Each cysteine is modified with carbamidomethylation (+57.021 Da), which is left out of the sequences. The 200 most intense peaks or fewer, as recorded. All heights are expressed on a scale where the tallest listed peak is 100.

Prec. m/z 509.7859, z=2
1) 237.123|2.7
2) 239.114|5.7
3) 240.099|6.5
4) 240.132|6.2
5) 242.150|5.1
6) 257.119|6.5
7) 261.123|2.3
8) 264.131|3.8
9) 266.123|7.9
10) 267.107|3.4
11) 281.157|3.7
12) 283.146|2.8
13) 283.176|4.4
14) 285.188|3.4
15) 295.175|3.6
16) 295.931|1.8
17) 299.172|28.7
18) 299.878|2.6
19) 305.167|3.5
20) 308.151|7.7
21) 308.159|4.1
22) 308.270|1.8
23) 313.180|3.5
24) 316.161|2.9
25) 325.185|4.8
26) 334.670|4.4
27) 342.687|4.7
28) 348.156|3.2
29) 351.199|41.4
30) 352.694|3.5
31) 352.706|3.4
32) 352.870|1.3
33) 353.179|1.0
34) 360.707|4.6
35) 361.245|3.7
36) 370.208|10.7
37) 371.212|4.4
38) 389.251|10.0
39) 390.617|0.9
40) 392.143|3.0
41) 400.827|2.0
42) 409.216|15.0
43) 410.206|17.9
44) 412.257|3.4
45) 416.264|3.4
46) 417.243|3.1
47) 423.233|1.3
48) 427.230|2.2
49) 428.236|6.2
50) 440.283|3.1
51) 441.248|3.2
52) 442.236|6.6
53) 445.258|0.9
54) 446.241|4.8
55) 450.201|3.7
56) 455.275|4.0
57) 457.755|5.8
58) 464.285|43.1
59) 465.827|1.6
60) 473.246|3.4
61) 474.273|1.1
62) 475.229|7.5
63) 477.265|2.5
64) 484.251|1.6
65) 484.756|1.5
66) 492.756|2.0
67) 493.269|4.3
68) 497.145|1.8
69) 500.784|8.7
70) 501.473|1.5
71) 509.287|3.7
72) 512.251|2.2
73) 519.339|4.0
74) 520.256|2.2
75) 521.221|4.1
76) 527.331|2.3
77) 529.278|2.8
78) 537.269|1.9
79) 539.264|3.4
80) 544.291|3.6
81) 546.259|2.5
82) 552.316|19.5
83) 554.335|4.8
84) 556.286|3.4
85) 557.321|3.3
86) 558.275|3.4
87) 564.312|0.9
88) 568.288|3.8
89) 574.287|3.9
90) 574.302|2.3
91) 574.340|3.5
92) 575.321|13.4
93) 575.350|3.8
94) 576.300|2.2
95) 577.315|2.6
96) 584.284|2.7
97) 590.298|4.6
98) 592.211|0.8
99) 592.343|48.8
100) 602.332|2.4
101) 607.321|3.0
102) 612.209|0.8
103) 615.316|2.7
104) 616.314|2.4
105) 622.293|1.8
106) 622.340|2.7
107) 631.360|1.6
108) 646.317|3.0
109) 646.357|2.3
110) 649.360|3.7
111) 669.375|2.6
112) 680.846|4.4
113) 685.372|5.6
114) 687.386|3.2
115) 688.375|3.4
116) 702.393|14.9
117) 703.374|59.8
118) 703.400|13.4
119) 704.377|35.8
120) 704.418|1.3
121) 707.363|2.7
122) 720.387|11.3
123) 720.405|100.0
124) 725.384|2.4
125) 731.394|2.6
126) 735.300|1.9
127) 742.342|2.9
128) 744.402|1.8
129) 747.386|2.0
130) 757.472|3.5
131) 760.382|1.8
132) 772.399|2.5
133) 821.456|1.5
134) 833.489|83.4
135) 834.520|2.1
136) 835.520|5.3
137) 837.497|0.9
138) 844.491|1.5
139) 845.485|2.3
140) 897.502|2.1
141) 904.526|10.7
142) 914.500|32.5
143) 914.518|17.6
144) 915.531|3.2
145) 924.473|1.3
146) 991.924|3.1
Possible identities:
1. NALQQIGFK: 0.99
Modifications: none
Molecular formula: C46H75N13O13
Mass error: -3.4 ppm
Matched intensity: 54%
Backbone bonds with an ion: 7 of 8
From protein: Chemotaxis receiver domain protein cheYII (CCNA_00446, A0A0H3C4P3)
Protein's organism: Caulobacter vibrioides
Order not fixed by the main ion series: F8-K9
Annotation: y3 351.199; y4 464.285; y5 592.343; y6 720.405; y6 2+ 360.707; y7 833.489; y7 2+ 417.243; y8 904.526; b3 299.172; b4 427.230; b7 725.384; y5-NH3 575.321; y6-NH3 703.374; b3-H2O 281.157; b4-H2O 409.216; b4-NH3 410.206; b5-H2O 537.269; prec-H2O 2+ 500.784; int. LQ 242.150; int. LQQ 370.208; int. ALQQ 441.248; int. QIGF 446.241; int. LQQ M+1 371.212; y6-NH3 M+1 704.377

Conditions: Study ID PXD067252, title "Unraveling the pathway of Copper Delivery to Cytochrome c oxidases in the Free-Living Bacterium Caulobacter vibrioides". This sample is of Caulobacter vibrioides NA1000 origin. Experimental condition: strain: NA1000; material: whole cells. Digestion enzyme: trypsin. Instrument: timsTOF Pro.